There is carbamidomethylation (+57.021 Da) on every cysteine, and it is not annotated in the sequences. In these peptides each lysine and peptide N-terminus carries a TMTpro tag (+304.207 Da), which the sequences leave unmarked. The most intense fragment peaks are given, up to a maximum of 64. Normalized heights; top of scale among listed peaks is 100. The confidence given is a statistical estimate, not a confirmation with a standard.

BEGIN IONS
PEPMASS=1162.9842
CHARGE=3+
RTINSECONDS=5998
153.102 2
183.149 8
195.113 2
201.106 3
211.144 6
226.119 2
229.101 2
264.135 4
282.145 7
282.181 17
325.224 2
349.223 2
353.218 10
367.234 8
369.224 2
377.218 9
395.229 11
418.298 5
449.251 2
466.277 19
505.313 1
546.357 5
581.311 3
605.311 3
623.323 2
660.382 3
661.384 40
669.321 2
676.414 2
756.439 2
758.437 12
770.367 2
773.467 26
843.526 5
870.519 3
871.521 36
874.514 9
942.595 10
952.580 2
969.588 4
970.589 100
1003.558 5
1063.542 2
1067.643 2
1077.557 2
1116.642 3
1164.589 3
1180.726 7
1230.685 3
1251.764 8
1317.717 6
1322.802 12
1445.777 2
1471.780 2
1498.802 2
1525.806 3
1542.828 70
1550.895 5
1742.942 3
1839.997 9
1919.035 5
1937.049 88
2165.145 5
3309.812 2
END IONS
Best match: LQDPLVPIAAPMPPSIPQSNLETPPLPPPR
Certainty: confident
Mods: only the fixed ones
Calculated mass: 3485.9281 Da
Matched intensity: 92%
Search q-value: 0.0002
From protein: Synaptojanin-1 (Synj1, Q62910)
Species: Rattus norvegicus
Order taken from the database: P11-M12, S15-I16, P25-L26, P28-R30
Ions assigned:
183.149 → internal PL-CO
195.113 → internal PP
201.106 → internal PM-CO
211.144 → internal PL
226.119 → internal PQ
229.101 → internal PM
264.135 → internal PPS-H2O
282.145 → internal PPS
282.181 → internal PIA
353.218 → internal PIAA
369.224 → y3
395.229 → internal PPSI
418.298 → b1
449.251 → y4-NH3
466.277 → y4
546.357 → b2
581.311 → internal PIAAPM
623.323 → internal PMPPSI
661.384 → b3
669.321 → internal PQSNLE
676.414 → y6
756.439 → y7-NH3
758.437 → b4
773.467 → y7
843.526 → a5
871.521 → b5
874.514 → y8
942.595 → a6
952.580 → b6-H2O
970.589 → b6
1003.558 → y9
1067.643 → b7
1116.642 → y10
1180.726 → b8
1230.685 → y11
1251.764 → b9
1317.717 → y12
1322.802 → b10
1445.777 → y13
1525.806 → y14-NH3
1542.828 → y14
1550.895 → b12
1742.942 → y16
1839.997 → y17
1919.035 → y18-H2O
1937.049 → y18
2165.145 → y20

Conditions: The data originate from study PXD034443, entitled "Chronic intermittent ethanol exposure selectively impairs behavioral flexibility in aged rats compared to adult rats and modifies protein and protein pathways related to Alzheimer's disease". Sample source (organism): Rattus norvegicus. Sample conditions: material: hippocampus; time: aged (70 weeks old at start); tmt mix: ethanol gavage and water gavage rats; fraction: 7. The peptides come from proteins digested with trypsin. Tandem mass spectra were obtained on Q Exactive HF.